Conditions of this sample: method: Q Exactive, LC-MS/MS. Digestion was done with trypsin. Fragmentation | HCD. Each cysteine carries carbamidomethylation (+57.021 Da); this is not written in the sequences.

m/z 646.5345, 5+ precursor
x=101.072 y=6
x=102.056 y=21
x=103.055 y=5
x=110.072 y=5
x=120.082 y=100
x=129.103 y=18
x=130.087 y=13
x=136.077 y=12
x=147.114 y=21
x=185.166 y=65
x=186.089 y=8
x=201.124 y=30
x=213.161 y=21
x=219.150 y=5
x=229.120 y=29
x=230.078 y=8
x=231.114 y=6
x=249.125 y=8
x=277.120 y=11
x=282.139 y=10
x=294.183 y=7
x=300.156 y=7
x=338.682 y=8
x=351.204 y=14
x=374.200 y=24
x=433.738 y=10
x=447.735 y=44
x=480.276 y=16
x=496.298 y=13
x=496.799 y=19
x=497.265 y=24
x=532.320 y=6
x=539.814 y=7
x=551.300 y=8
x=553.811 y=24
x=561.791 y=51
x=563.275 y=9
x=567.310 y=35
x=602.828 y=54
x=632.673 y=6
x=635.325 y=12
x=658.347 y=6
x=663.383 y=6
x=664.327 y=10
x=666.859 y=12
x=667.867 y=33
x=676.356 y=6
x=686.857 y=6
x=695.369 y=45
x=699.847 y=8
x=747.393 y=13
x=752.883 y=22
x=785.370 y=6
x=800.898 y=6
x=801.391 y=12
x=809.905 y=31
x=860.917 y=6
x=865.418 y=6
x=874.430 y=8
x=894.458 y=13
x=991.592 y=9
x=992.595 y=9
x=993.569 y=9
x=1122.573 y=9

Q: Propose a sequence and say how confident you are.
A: LVPGRHDIAFVEFENDGQAGAARDALQGFK (almost certain, 99%)

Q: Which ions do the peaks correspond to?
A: 101.07 [imm Q]; 102.06 [imm E]; 110.07 [imm H]; 120.08 [imm F]; 129.10 [y1-H2O]; 130.09 [y1-NH3]; 147.11 [y1]; 185.17 [a2]; 186.09 [GQ internal]; 201.12 [DI-CO internal]; 213.16 [b2]; 229.12 [DI internal]; 230.08 [ND internal]; 249.13 [EF-CO internal]; 277.12 [EF internal]; 294.18 [y2]; 300.16 [DIA internal]; 351.20 [y3]; 480.28 [b9^2+]; 553.81 [b10^2+]; 563.28 [PGRHD internal]; 567.31 [y11^2+]; 602.83 [y12^2+]; 658.35 [y13-NH3^2+]; 663.38 [y6]; 666.86 [y13^2+]; 667.87 [b12^2+]; 676.36 [PGRHDI internal]; 686.86 [y14-NH3^2+]; 695.37 [y14^2+]; 752.88 [y15^2+]; 800.90 [y16-H2O^2+]; 801.39 [y16-NH3^2+]; 809.91 [y16^2+]; 865.42 [y17-H2O^2+]; 874.43 [y17^2+]

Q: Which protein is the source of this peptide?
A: U2 small nuclear ribonucleoprotein B'' (SNRPB2, P08579), residues 182 to 211.